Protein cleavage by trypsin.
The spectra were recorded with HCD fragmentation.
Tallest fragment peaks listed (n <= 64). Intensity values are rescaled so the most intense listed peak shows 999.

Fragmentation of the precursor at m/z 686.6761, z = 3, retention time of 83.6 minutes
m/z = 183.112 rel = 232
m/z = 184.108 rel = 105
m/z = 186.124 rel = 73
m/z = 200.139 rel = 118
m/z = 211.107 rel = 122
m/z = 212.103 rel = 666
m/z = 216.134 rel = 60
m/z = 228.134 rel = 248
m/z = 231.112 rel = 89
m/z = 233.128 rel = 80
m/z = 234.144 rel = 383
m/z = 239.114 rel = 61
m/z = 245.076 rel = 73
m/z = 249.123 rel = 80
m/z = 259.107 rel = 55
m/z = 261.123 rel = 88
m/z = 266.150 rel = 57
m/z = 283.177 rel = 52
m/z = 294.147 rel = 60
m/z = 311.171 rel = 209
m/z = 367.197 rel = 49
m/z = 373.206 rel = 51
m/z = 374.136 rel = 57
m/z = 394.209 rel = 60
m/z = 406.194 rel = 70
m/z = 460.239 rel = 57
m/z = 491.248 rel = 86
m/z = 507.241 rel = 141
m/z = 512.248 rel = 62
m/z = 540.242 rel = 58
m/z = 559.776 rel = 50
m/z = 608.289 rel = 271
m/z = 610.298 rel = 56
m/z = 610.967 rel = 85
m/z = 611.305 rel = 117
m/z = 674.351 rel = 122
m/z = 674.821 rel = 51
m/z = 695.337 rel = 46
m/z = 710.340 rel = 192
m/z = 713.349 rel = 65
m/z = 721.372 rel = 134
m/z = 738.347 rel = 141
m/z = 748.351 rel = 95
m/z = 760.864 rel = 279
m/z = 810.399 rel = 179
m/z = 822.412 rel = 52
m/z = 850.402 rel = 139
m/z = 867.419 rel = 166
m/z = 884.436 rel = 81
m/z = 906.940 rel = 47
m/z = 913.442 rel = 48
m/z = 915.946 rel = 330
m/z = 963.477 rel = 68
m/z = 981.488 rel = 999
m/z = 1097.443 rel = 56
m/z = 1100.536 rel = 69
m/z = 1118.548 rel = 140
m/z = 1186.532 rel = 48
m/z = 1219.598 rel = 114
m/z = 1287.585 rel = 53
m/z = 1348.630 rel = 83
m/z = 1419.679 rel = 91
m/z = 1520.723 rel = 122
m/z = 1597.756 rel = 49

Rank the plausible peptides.
INPNVTAETHPYITTGDSK (prob. 99%)

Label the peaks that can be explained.
234.144 = y2, 406.194 = y4, 507.241 = y5, 608.289 = y6, 721.372 = y7, 884.436 = y8, 981.488 = y9, 491.248 = y9^2+, 1118.548 = y10, 559.776 = y10^2+, 1219.598 = y11, 610.298 = y11^2+, 1348.630 = y12, 674.821 = y12^2+, 1419.679 = y13, 710.340 = y13^2+, 1520.723 = y14, 760.864 = y14^2+, 810.399 = y15^2+, 867.419 = y16^2+, 915.946 = y17^2+, 610.967 = y17^3+, 228.134 = b2, 216.134 = y2-H2O, 963.477 = y9-H2O, 1100.536 = y10-H2O, 906.940 = y17-H2O^2+, 211.107 = b2-NH3, 200.139 = a2, 184.108 = int(NP-CO), 212.103 = int(NP), 233.128 = int(PY-CO), 239.114 = int(TH), 261.123 = int(PY), 311.171 = int(PNV), 373.206 = int(ITTG), 611.305 = y17^3+ iso1